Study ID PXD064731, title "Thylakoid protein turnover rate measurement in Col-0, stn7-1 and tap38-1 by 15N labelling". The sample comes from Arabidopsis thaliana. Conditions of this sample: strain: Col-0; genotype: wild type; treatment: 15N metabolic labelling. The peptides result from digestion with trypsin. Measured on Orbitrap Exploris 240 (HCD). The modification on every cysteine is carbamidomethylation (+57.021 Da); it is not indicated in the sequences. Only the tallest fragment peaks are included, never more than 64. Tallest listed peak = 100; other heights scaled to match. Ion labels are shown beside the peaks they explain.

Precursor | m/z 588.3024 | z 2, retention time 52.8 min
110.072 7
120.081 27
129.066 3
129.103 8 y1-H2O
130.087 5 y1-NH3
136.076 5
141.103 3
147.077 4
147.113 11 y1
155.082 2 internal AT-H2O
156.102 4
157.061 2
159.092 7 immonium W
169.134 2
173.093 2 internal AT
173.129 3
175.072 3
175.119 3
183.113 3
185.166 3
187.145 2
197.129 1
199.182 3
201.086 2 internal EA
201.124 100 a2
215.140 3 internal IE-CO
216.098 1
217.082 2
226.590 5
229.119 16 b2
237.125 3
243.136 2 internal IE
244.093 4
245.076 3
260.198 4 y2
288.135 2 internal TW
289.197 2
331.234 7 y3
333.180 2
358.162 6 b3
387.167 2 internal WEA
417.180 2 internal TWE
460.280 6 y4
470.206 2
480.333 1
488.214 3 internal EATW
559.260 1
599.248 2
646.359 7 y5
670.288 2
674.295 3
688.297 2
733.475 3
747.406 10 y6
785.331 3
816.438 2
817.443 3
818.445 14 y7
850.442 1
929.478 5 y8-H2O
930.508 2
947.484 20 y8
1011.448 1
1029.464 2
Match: DIEATWEALK, 0.99
PTMs: none
Bond coverage: 8 of 9
Measured neutral mass: 1174.590 Da